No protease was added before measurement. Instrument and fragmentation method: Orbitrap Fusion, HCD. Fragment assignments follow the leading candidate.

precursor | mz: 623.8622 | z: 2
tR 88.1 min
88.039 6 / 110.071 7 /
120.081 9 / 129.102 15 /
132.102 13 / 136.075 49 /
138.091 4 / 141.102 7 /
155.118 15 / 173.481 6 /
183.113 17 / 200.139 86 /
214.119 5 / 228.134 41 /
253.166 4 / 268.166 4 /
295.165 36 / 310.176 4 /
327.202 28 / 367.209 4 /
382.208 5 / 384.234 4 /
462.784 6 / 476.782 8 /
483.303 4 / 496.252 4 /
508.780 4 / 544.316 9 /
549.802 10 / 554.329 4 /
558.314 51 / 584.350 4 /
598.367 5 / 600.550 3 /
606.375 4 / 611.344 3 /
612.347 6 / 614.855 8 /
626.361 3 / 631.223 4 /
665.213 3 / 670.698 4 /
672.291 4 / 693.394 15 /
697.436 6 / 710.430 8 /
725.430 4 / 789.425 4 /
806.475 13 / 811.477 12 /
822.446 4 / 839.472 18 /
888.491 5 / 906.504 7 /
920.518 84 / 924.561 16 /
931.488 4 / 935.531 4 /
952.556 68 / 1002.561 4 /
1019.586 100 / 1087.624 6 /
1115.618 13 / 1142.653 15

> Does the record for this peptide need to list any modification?
None to report.

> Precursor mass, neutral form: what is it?
With 1.00728 as the proton mass, (m/z − 1.00728) × 2 = 1245.710 Da.

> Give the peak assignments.
132.102 (y(1)); 295.165 (y(2)); 693.394 (y(5)); 806.475 (y(6)); 920.518 (y(7)); 1019.586 (y(8)); 228.134 (b(2)); 327.202 (b(3)); 554.329 (b(5)); 710.430 (b(6)); 839.472 (b(7)); 952.556 (b(8)); 476.782 (b(8)^2+); 1115.618 (b(9)); 558.314 (b(9)^2+); 1002.561 (y(8)-17); 310.176 (b(3)-17); 822.446 (b(7)-17); 935.531 (b(8)-17); 549.802 (b(9)-17^2+); 200.139 (a(2)); 811.477 (a(7)); 924.561 (a(8)); 1087.624 (a(9)); 614.855 (precursor-18^2+); 214.119 (internal VN); 384.234 (internal NLR); 483.303 (internal VNLR); 136.075 (immonium Y)

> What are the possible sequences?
{"NLVNLRELYL": "99%"}

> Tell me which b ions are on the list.
b2, b3, b5, b6, b7, b8 and b9.

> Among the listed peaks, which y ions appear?
y1, y2, y5, y6, y7 and y8.

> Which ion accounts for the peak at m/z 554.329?
The peak at m/z 554.329 is b(5): the first 5 residues (NLVNL), charge 1+.

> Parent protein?
Protein phosphatase 1 regulatory subunit 7 (PPP1R7, Q15435), residues 250 to 259.